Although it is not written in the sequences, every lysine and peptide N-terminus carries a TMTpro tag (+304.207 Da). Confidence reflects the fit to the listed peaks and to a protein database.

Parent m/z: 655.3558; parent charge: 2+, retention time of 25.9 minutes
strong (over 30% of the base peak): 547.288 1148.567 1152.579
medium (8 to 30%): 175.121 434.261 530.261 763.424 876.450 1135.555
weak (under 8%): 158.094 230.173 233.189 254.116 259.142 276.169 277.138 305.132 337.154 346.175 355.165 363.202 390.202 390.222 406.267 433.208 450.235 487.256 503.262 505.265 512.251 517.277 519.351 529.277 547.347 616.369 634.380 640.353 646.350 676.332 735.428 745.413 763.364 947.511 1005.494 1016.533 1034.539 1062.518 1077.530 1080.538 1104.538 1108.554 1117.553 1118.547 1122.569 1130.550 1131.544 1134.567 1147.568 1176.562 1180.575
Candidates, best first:
1. ELSEPSSTR (confidence 0.99)
PTMs: only the fixed ones
Elemental formula: C48[13C]7H93N13[15N]2O21
Mass error: +9.5 ppm
Intensity explained: 41%
Cleavages seen: 8 of 8
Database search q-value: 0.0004
Protein match: Carbamoyl-phosphate synthase [ammonia], mitochondrial (Cps1, Q8C196)
Organism: Mus musculus
Observed mass: 1308.697 Da
Marked peaks:
m/z 547.288: y5
m/z 763.424: b4
m/z 175.121: y1
m/z 876.450: y8
m/z 530.261: y5-NH3
m/z 434.261: b1
m/z 634.380: b3
m/z 735.428: a4
m/z 547.347: b2
m/z 259.142: y2-NH3
m/z 276.169: y2
m/z 745.413: b4-H2O
m/z 158.094: y1-NH3
m/z 676.332: y6
m/z 616.369: b3-H2O
m/z 646.350: prec-H2O^2
m/z 763.364: y7
m/z 363.202: y3
m/z 346.175: y3-NH3
m/z 947.511: b6
m/z 529.277: y5-H2O
m/z 406.267: a1
m/z 450.235: y4
m/z 1016.533: b7-H2O
m/z 519.351: a2
m/z 433.208: y4-NH3
m/z 1034.539: b7

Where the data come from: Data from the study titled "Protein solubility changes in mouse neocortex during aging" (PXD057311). Species sampled: Mus musculus. Sample conditions: run type: fraction series; material: neocortex; fraction: basic pH fraction 30. Enzymatic digestion was performed using trypsin. Spectra from Orbitrap Exploris 480, fragmentation method HCD.